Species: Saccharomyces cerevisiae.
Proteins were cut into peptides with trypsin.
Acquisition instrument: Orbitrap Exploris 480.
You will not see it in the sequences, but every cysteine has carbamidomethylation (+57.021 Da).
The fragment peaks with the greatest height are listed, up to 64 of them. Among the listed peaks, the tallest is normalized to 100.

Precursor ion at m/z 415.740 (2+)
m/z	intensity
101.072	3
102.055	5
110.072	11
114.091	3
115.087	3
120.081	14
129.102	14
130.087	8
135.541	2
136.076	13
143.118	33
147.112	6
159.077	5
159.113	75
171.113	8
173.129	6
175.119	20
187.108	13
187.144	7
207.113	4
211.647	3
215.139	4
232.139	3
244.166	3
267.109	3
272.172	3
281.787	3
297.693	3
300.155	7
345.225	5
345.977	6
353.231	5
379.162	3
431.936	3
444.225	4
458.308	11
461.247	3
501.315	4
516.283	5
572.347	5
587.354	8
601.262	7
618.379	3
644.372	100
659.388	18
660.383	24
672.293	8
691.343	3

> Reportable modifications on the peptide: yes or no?
No, nothing to report.

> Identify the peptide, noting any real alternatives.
{"SVGEIIGR": 0.99}

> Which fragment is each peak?
102.055 imm(E)
143.118 internal-IG-CO
159.113 a2
171.113 internal-IG
175.119 y1
187.108 b2
232.139 y2
300.155 internal-GEI
345.225 y3
458.308 y4
587.354 y5
644.372 y6